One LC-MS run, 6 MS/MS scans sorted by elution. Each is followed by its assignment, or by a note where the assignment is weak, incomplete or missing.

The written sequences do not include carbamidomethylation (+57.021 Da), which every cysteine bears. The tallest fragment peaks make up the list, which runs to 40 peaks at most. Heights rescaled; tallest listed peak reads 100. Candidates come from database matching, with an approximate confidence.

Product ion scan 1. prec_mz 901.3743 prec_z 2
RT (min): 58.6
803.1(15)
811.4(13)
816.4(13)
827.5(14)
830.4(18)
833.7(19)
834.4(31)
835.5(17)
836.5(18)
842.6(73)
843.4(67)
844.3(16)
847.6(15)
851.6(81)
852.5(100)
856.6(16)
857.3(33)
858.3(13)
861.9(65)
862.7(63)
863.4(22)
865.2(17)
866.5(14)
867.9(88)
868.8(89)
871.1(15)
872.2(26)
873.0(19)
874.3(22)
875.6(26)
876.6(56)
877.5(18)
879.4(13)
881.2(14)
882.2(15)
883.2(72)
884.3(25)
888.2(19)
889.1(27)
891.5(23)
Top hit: APTLAELDS[Phospho]SDSEEEK isolated at M+1
Est. probability: 0.15
Runners-up: APTLAELDSS[Phospho]DSEEEK isolated at M+1, probability 0.10; APT[Phospho]LAELDSSDSEEEK isolated at M+1, probability 0.05; APTLAELDSSDS[Phospho]EEEK isolated at M+1, probability 0.05
Localization is not certain.
Observed mass: 1800.734 Da (M+1 peak)
Peak identities, assuming the first: 811.4 [b8+]; 851.6 [prec-H3PO4++]

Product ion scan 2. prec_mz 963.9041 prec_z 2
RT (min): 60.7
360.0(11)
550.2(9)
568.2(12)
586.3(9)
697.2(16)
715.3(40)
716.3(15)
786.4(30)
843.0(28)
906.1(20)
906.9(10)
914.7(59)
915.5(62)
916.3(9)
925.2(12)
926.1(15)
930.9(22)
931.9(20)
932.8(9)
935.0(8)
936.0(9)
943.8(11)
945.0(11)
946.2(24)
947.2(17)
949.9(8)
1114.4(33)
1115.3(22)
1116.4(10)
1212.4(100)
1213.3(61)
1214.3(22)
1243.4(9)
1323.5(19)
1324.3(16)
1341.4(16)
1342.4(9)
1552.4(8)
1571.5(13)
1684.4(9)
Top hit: EIITEEPS[Phospho]EEEADMPK
Est. probability: 0.90
Elemental formula: C77H124N17O36PS; Mass error: +4.3 ppm; Share of listed intensity explained: 61%; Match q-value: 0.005; Observed mass: 1925.794 Da
Peak identities: 568.2 [b5-H2O+]; 586.3 [b5+]; 697.2 [b6-H2O+]; 715.3 [b6+]; 716.3 [b6+ M+1]; 786.4 [y13++]; 843.0 [y14++]; 914.7 [prec-H3PO4++]; 1114.4 [y10-H3PO4+]; 1115.3 [y9+]; 1116.4 [y9+ M+1]; 1212.4 [y10+]; 1213.3 [y10+ M+1]; 1243.4 [y11-H3PO4+]; 1323.5 [y11-H2O+]; 1324.3 [y11-H2O+ M+1]; 1341.4 [y11+]; 1342.4 [y11+ M+1]; 1571.5 [y13+]

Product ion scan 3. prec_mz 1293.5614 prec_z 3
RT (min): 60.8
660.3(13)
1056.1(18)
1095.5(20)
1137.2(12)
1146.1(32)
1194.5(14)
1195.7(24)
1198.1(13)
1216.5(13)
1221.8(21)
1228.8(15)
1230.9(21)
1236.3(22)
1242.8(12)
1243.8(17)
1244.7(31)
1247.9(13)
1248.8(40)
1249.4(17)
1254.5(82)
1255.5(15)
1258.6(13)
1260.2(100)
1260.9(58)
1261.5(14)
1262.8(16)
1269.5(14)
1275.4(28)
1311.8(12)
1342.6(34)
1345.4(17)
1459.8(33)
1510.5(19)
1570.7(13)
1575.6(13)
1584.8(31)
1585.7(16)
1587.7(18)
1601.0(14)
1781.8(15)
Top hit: SATPATDGSATPATDGSVTPATDGSIT[Phospho]PATDGS[Phospho]VTPATDR isolated at M+1
Est. probability: 0.10
Runners-up: SATPATDGSATPATDGSVTPATDGS[Phospho]ITPATDGS[Phospho]VTPATDR isolated at M+1, probability 0.05; SATPATDGSATPATDGSVTPATDGSIT[Phospho]PATDGSVT[Phospho]PATDR isolated at M+1, probability 0.05; SATPATDGSATPATDGSVT[Phospho]PATDGSITPATDGS[Phospho]VTPATDR isolated at M+1, probability 0.05
Localization is not certain.
Observed mass: 3877.662 Da (M+1 peak)
Peak identities, assuming the first: 660.3 [y6+]; 1095.5 [y21++]; 1137.2 [y22-H2O++]; 1146.1 [y22++]; 1195.7 [y23++]; 1258.6 [y25-H2O++]; 1260.2 [prec-H3PO4+++]; 1269.5 [y13-H3PO4+]; 1459.8 [y29++]; 1510.5 [y30++]; 1587.7 [b18+]

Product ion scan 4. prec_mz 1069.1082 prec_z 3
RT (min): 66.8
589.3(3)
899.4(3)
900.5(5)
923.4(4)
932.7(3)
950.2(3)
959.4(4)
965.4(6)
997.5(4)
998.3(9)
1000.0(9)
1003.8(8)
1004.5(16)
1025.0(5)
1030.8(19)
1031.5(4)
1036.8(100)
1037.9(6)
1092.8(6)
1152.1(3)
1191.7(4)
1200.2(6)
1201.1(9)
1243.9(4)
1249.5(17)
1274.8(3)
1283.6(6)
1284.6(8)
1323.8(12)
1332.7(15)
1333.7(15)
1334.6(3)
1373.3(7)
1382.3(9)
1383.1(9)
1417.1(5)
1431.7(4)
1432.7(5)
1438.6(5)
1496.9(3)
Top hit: TLEVVS[Phospho]PSQSVTGS[Phospho]AGHTPYYQS[Phospho]PTDEK
Est. probability: 0.50
Runners-up: TLEVVS[Phospho]PSQSVTGS[Phospho]AGHT[Phospho]PYYQSPTDEK, probability 0.15
Localization is not certain.
Observed mass: 3204.303 Da
Peak identities, assuming the first: 589.3 [y5+]; 899.4 [b17++]; 900.5 [y16-H3PO4++]; 923.4 [b9-H3PO4+]; 950.2 [b18++]; 1000.0 [y17++]; 1004.5 [b9-NH3+]; 1030.8 [b20-H3PO4++]; 1036.8 [prec-H3PO4+++]; 1092.8 [y19++]; 1200.2 [y22-H3PO4++]; 1249.5 [y22++]; 1283.6 [y23-H3PO4++]; 1323.8 [y23-H2O++ or y23-NH3++]; 1332.7 [y23++]; 1382.3 [y24++]; 1431.7 [y25++]

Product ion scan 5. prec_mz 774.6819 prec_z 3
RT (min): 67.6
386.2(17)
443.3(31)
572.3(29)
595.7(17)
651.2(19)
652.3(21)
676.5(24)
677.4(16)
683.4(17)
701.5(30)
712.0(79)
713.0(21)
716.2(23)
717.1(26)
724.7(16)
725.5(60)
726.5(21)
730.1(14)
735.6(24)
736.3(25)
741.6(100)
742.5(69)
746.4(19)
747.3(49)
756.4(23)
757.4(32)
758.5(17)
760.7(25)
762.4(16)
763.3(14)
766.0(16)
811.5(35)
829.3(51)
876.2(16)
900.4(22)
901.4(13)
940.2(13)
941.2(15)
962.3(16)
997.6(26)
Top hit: YAQLGPSS[Phospho]PEQLAAGAEEGGGPR
Est. probability: 0.55
Runners-up: YAQLGPS[Phospho]SPEQLAAGAEEGGGPR, probability 0.30
Localization is not certain.
Observed mass: 2321.024 Da
Peak identities, assuming the first: 386.2 [y4+]; 443.3 [y5+]; 572.3 [y6+]; 676.5 [b12++]; 712.0 [b13++]; 741.6 [prec-H3PO4+++]; 747.3 [b14++]; 762.4 [b16-H3PO4++]; 811.5 [b16++]; 829.3 [y9+]; 900.4 [y10+]; 901.4 [y10+ M+1]; 997.6 [b20++]

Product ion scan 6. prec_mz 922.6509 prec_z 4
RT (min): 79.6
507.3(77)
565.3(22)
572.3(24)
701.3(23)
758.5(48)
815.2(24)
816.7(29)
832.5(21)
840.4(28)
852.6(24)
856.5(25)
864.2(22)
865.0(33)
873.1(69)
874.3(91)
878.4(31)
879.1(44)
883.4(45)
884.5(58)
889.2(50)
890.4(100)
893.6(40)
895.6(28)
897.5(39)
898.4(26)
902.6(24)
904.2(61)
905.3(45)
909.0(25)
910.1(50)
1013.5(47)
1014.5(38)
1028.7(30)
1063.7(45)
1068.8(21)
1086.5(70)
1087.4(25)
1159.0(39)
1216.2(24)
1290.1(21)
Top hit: EVDPSTGELQSLQMPES[Phospho]EGPSS[Phospho]LDPSQEGPTGLK isolated at M+1
Est. probability: 0.15
Runners-up: EVDPSTGELQSLQMPESEGPS[Phospho]S[Phospho]LDPSQEGPTGLK isolated at M+1, probability 0.15; EVDPSTGELQSLQMPES[Phospho]EGPS[Phospho]SLDPSQEGPTGLK isolated at M+1, probability 0.05
Localization is not certain.
Observed mass: 3686.574 Da (M+1 peak)
Peak identities, assuming the first: 507.3 [y10++]; 572.3 [y6+]; 701.3 [y7+]; 815.2 [b8+]; 890.4 [y17++]; 1013.5 [y10+]; 1014.5 [y10+ M+1]; 1086.5 [y20++]; 1216.2 [y22++]

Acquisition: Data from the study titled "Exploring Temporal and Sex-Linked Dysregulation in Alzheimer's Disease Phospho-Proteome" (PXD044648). Derived from Mus musculus. Hippocampus lysed in 2% SDS with protease/phosphatase inhibitors, FASP digestion with LysC/trypsin, C18 desalting, TiO2 phosphopeptide enrichment; 300 ng injected, randomized; NanoAcquity UPLC with Orbitrap Elite LC-MS/MS. Cleavage enzyme: trypsin. Recorded with CID fragmentation (instrument: LTQ Orbitrap Elite). Low-resolution MS/MS; allow 0.5 m/z on fragment masses.